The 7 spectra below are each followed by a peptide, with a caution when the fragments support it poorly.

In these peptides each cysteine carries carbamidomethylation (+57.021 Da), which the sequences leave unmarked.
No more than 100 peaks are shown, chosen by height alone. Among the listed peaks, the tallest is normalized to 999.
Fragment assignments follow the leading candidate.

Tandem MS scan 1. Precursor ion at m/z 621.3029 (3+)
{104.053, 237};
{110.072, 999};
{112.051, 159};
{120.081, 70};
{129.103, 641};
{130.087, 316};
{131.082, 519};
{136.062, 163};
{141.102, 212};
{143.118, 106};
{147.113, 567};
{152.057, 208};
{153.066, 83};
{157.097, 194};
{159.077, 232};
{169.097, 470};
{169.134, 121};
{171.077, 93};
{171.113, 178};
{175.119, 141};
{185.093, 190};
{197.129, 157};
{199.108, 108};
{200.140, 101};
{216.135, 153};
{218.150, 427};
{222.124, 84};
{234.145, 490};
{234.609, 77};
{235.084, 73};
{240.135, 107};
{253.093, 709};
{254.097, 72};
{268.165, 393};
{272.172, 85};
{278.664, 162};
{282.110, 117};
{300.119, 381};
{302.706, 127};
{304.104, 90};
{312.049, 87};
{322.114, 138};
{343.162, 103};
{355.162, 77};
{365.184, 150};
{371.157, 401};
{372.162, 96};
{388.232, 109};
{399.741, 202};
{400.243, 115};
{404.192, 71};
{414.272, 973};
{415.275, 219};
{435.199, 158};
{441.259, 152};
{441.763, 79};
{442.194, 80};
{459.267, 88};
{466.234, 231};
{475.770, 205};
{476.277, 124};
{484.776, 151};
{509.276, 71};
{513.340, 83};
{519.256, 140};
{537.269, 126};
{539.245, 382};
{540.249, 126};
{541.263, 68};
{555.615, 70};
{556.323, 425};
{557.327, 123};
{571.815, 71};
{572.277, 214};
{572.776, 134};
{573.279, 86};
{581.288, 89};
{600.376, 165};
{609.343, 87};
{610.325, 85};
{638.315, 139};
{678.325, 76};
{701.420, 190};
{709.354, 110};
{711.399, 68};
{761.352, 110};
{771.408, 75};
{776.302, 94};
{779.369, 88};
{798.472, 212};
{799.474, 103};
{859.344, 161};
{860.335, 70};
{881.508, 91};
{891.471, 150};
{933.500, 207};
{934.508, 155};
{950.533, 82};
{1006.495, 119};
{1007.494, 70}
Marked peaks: 147.113 is y1+; 218.150 is y2+; 414.272 is y4+; 513.340 is y5+; 600.376 is y6+; 701.420 is y7+; 798.472 is y8+; 399.741 is y8++; 159.077 is b2+; 343.162 is b4+; 129.103 is y1-H2O+; 130.087 is y1-NH3+; 200.140 is y2-H2O+; 881.508 is y9-H3PO4+; 441.259 is y9-H3PO4++; 484.776 is y10-H3PO4++; 131.082 is a2+; 240.135 is APA internal; 268.165 is PAV internal; 282.110 is PSD-H2O internal; 300.119 is PSD internal; 355.162 is DAPA internal; 371.157 is APSD internal; 539.245 is PSDAPA internal; 372.162 is APSD internal isotope; 400.243 is y8++ isotope; 415.275 is y4+ isotope; 441.763 is y9-H3PO4++ isotope; 540.249 is PSDAPA internal isotope; 799.474 is y8+ isotope
Putative peptide: SAPSDAPAVST(ph)PTSVPVAK
P(correct): 85%
Close rivals: SAPSDAPAVS(ph)TPTSVPVAK (15%)
The site of the modification is ambiguous.
Calculated mass: 1860.8870 Da
Precursor neutral mass: 1860.887 Da
Order not fixed by the main ion series: S1-A2, P3-S4, D5-T11, P16-V17

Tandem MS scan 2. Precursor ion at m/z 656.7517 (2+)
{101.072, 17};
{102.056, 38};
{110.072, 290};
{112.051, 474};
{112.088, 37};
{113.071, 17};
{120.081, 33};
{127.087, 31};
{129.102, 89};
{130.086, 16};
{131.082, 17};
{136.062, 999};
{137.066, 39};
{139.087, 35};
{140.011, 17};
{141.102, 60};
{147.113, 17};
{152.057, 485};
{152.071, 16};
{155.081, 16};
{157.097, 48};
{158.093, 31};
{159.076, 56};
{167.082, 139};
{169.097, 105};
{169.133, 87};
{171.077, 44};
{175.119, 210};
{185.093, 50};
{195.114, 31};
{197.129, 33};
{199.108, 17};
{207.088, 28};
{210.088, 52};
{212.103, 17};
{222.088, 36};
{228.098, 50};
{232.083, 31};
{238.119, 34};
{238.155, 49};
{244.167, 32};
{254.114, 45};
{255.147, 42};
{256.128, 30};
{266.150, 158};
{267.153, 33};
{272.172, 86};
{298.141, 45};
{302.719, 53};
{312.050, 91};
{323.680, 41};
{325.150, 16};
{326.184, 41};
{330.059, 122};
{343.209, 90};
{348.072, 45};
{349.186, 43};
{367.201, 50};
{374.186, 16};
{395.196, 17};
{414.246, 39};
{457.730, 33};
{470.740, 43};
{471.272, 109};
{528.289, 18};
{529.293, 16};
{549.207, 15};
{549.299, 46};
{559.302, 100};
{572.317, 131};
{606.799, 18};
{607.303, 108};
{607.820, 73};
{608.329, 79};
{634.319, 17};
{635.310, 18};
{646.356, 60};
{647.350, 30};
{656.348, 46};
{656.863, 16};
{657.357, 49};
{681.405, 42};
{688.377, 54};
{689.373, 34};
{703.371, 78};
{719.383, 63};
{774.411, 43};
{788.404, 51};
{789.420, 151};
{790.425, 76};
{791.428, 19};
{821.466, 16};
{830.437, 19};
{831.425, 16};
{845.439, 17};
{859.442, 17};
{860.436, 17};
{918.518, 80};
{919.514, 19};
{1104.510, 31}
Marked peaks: none
Putative peptide: not identified
Precursor neutral mass: 1311.489 Da

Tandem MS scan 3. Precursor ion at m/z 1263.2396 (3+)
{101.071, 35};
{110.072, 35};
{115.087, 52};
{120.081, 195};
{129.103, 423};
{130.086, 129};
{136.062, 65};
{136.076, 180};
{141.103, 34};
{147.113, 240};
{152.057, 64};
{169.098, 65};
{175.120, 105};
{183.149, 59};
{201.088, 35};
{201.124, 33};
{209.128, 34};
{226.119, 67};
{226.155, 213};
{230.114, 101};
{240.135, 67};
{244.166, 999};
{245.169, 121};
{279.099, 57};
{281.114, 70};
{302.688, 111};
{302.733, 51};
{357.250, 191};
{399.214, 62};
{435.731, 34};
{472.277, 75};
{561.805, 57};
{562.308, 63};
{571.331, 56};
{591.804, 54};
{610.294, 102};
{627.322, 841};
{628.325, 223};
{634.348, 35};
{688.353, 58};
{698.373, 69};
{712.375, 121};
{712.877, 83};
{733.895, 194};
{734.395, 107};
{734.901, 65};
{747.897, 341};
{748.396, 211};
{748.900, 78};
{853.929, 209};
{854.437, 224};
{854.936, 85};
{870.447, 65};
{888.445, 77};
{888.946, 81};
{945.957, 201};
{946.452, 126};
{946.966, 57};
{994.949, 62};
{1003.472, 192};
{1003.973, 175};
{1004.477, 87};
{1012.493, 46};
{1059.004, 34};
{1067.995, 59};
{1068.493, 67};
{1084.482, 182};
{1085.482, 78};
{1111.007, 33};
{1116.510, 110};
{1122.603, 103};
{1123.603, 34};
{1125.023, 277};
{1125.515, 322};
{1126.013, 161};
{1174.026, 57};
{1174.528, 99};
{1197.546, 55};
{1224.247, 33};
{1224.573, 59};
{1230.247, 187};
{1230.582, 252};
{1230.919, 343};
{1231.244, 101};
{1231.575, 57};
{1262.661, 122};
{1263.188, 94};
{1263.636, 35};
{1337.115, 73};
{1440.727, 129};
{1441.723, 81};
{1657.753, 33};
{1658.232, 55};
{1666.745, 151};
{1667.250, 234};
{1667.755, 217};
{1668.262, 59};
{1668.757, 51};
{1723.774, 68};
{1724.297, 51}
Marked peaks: 147.113 is y1+; 244.166 is y2+; 357.250 is y3+; 472.277 is y4+; 688.353 is y6+; 1440.727 is y13+; 627.322 is b7+; 435.731 is b9++; 591.804 is b13++; 712.375 is b16++; 747.897 is b17++; 853.929 is b19++; 994.949 is b21++; 1658.232 is b33++; 129.103 is y1-H2O+; 130.086 is y1-NH3+; 226.155 is y2-H2O+; 1197.546 is y23-H3PO4++; 610.294 is b7-NH3+; 888.445 is b20-H3PO4++; 945.957 is b21-H3PO4++; 1003.472 is b22-H3PO4++; 1067.995 is b23-H3PO4++; 1125.023 is b24-H3PO4++; 1337.115 is b28-H3PO4++; 1230.247 is parent-H3PO4+++; 141.103 is AP-CO internal; 169.098 is AP internal; 201.124 is SL internal; 226.119 is PGA internal; 240.135 is AAP internal; 101.071 is Imm-Q; 245.169 is y2+ isotope; 628.325 is b7+ isotope; 712.877 is b16++ isotope; 748.396 is b17++ isotope; 748.900 is b17++ 2nd isotope; 854.437 is b19++ isotope; 854.936 is b19++ 2nd isotope; 888.946 is b20-H3PO4++ isotope; 946.452 is b21-H3PO4++ isotope; 946.966 is b21-H3PO4++ 2nd isotope; 1003.973 is b22-H3PO4++ isotope; 1004.477 is b22-H3PO4++ 2nd isotope; 1068.493 is b23-H3PO4++ isotope; 1125.515 is b24-H3PO4++ isotope; 1126.013 is b24-H3PO4++ 2nd isotope; 1230.582 is parent-H3PO4+++ isotope; 1230.919 is parent-H3PO4+++ 2nd isotope; 1231.244 is parent-H3PO4+++ 3rd isotope; 1441.723 is y13+ isotope
Putative peptide: RGIGAGDSRPGASLGAAPDS(ph)DDENPPTESQLSEDLPK picked at isotope +1
P(correct): 99%
Calculated mass: 3785.7017 Da
Precursor neutral mass: 3786.697 Da (M+1 peak)
Order not fixed by the main ion series: R1-D7, S8-R9, P10-S13, L14-A16, P18-D19, S20-D21, D22-N24, P25-L31, S32-E33

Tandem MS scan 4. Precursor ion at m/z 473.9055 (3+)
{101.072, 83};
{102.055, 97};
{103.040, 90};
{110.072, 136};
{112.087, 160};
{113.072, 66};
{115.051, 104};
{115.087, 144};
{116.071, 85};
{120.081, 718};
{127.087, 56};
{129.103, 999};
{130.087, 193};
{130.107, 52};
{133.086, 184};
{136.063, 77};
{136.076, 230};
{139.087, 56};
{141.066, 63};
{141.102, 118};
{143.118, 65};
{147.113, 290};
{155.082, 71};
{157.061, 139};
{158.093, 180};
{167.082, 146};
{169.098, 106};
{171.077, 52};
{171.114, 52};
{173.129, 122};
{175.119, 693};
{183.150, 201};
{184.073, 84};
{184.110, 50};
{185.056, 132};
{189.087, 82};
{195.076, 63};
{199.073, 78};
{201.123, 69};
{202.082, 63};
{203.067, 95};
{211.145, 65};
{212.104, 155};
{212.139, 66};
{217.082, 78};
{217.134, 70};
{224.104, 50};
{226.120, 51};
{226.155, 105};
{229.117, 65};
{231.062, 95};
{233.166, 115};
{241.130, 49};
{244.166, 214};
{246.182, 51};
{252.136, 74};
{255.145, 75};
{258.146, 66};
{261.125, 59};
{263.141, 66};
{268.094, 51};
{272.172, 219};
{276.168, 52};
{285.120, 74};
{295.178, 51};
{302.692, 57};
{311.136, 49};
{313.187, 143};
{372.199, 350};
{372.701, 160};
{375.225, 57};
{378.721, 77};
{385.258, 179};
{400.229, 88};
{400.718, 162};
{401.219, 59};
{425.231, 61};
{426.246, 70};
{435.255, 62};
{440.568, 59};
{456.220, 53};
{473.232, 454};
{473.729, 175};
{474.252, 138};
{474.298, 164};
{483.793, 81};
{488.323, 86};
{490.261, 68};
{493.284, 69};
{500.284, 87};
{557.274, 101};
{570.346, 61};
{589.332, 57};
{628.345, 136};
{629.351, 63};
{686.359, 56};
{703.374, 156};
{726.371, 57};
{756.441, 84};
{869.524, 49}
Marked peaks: 175.119 is y1+; 272.172 is y2+; 385.258 is y3+; 500.284 is y4+; 628.345 is y5+; 756.441 is y6+; 378.721 is y6++; 869.524 is y7+; 483.793 is y8++; 202.082 is b2+; 158.093 is y1-NH3+; 255.145 is y2-NH3+; 184.073 is b2-H2O+; 185.056 is b2-NH3+; 285.120 is b3-H3PO4+; 101.072 is Imm-Q; 112.087 is Imm-R-NH3; 629.351 is y5+ isotope
Putative peptide: SNT(ph)APIKQDIPR
P(correct): 85%
Close rivals: S(ph)NTAPIKQDIPR (10%)
The site of the modification is ambiguous.
Calculated mass: 1418.6919 Da
Precursor neutral mass: 1418.695 Da
Order not fixed by the main ion series: S1-N2, T3-A4

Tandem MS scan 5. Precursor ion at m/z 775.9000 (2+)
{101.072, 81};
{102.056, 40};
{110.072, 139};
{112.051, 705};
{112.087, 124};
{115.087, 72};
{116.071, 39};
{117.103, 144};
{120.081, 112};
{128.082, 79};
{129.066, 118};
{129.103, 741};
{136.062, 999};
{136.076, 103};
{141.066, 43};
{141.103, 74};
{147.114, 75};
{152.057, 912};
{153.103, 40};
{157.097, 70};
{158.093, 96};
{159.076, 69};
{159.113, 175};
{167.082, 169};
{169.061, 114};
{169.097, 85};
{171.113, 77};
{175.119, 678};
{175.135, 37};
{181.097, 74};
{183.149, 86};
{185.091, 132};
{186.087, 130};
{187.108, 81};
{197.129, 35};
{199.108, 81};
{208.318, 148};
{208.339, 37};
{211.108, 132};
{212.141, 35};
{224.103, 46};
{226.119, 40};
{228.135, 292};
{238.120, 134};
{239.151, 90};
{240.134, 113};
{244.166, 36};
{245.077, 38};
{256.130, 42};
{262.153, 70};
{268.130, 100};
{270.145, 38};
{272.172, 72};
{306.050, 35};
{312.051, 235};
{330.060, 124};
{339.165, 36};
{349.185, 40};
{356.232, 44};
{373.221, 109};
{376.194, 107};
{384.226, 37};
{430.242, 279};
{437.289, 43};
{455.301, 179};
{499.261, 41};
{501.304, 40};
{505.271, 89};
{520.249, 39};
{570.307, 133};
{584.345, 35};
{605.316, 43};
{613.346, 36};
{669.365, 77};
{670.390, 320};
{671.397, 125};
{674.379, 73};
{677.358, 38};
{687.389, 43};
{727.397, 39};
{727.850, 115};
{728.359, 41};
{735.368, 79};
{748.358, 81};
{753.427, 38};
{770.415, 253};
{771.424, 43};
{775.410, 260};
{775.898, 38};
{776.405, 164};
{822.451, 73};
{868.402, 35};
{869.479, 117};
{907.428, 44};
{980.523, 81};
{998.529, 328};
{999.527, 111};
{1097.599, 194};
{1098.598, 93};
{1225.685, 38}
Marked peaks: 175.119 is y1+; 262.153 is y2+; 430.242 is y4+; 868.402 is y8+; 228.135 is b2+; 356.232 is b3+; 455.301 is b4+; 584.345 is b5+; 158.093 is y1-NH3+; 499.261 is y5-H3PO4+; 570.307 is y6-H3PO4+; 669.365 is y7-H3PO4+; 770.415 is y8-H3PO4+; 869.479 is y9-H3PO4+; 998.529 is y10-H3PO4+; 1097.599 is y11-H3PO4+; 1225.685 is y12-H3PO4+; 613.346 is y12-H3PO4++; 211.108 is b2-NH3+; 437.289 is b4-H2O+; 384.226 is b7-NH3++; 775.898 is parent++; 238.120 is PAS-H2O internal; 256.130 is PAS internal; 101.072 is Imm-Q; 102.056 is Imm-E; 112.087 is Imm-R-NH3; 771.424 is y8-H3PO4+ isotope; 999.527 is y10-H3PO4+ isotope; 1098.598 is y11-H3PO4+ isotope
Putative peptide: VQKVEVTVAS(ph)PASR
P(correct): 98%
Calculated mass: 1549.7865 Da
Precursor neutral mass: 1549.785 Da
Order not fixed by the main ion series: V1-Q2, T7-S10, P11-A12

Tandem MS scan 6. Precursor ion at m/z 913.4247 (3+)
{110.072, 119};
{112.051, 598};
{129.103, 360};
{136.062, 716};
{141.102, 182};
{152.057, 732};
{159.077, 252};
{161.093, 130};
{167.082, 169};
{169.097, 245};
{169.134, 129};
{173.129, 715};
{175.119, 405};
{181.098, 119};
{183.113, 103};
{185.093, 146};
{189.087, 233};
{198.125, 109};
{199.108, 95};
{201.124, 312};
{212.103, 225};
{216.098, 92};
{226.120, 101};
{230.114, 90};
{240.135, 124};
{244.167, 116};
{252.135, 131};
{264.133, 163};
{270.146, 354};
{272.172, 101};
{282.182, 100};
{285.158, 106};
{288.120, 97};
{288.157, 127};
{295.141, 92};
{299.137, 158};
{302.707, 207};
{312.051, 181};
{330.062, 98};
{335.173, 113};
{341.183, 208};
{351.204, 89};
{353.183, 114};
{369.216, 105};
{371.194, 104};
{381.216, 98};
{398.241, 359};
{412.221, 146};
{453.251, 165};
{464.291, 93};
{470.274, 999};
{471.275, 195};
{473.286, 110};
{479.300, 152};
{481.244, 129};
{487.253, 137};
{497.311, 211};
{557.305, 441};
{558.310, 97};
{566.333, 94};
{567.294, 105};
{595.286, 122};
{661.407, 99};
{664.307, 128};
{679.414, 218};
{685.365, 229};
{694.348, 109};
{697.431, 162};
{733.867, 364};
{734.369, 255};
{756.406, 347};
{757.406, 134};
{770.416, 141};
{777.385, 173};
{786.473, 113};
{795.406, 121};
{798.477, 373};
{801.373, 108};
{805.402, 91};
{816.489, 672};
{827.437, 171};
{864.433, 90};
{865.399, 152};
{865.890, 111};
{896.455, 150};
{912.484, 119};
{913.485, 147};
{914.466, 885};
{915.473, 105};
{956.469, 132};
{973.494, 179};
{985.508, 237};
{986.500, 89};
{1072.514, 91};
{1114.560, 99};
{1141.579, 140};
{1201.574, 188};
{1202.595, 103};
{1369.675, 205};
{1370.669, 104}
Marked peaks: 175.119 is y1+; 470.274 is y4+; 557.305 is y5+; 685.365 is y6+; 756.406 is y7+; 827.437 is y8+; 985.508 is y10+; 1114.560 is y11+; 1201.574 is y12+; 1369.675 is y14+; 733.867 is y15++; 777.385 is y16++; 201.124 is b2+; 288.157 is b3+; 453.251 is y4-NH3+; 896.455 is y9-H2O+; 183.113 is b2-H2O+; 270.146 is b3-H2O+; 341.183 is b4-H2O+; 412.221 is b5-H2O+; 173.129 is a2+; 212.103 is SAA-H2O internal; 230.114 is SAA internal; 288.120 is AES internal; 353.183 is SPPA internal; 471.275 is y4+ isotope; 558.310 is y5+ isotope; 734.369 is y15++ isotope; 757.406 is y7+ isotope; 986.500 is y10+ isotope; 1202.595 is y12+ isotope; 1370.669 is y14+ isotope
Putative peptide: SISAAS(ph)AESSTISPPASEASAAQSPPTR
P(correct): 35%
Close rivals: SISAASAES(ph)STISPPASEASAAQSPPTR (25%); SISAASAESS(ph)TISPPASEASAAQSPPTR (15%); SISAASAESSTIS(ph)PPASEASAAQSPPTR (10%); something else (15%)
The site of the modification is ambiguous.
Precursor neutral mass: 2737.252 Da

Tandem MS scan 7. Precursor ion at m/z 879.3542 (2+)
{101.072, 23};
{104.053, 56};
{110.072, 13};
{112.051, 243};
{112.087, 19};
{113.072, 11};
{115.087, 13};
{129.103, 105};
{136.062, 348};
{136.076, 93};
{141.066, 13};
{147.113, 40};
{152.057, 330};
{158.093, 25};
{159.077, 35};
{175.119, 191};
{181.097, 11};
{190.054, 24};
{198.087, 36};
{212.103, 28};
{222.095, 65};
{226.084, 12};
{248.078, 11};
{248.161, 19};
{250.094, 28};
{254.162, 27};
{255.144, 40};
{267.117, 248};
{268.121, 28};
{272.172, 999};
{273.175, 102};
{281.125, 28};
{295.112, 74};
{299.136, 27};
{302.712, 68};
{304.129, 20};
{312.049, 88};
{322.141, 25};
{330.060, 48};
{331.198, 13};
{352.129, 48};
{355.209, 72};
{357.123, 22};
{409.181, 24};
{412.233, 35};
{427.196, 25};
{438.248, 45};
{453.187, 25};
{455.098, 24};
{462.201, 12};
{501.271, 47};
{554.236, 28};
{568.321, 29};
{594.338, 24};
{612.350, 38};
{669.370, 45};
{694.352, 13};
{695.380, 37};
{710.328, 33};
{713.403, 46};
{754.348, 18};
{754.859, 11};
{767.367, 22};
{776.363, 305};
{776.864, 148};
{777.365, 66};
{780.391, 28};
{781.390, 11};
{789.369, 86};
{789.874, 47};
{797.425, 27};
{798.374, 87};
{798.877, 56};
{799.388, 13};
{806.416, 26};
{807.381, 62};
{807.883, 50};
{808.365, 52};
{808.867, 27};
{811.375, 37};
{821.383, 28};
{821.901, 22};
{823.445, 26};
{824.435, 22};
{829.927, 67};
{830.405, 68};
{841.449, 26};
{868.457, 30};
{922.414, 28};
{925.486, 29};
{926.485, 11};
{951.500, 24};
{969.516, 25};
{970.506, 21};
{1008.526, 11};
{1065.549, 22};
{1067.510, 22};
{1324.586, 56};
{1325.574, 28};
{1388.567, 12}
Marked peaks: 175.119 is y1+; 272.172 is y2+; 453.187 is y3+; 554.236 is y4+; 710.328 is y6+; 811.375 is y7+; 295.112 is b2+; 352.129 is b3+; 158.093 is y1-NH3+; 254.162 is y2-H2O+; 255.144 is y2-NH3+; 355.209 is y3-H3PO4+; 612.350 is y6-H3PO4+; 713.403 is y7-H3PO4+; 841.449 is y8-H3PO4+; 922.414 is y8-NH3+; 969.516 is y10-H3PO4+; 1388.567 is b14-H3PO4+; 267.117 is a2+; 101.072 is Imm-Q; 104.053 is Imm-M; 112.087 is Imm-R-NH3; 136.076 is Imm-Y; 268.121 is a2+ isotope; 273.175 is y2+ isotope; 970.506 is y10-H3PO4+ isotope
Putative peptide: MYGT(ph)GTGAQTGVTT(ph)PR
P(correct): 55%
Close rivals: MYGTGT(ph)GAQTGVTT(ph)PR (40%)
The site of the modification is ambiguous.
Precursor neutral mass: 1756.694 Da

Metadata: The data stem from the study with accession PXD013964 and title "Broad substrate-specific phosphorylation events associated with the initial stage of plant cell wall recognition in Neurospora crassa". The sample was sourced from Neurospora crassa. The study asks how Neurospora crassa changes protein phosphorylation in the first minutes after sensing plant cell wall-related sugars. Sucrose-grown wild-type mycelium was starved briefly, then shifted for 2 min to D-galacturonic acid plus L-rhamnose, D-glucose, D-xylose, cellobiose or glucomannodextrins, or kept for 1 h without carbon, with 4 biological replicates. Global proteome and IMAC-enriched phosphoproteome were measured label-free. Data were collected on Q Exactive.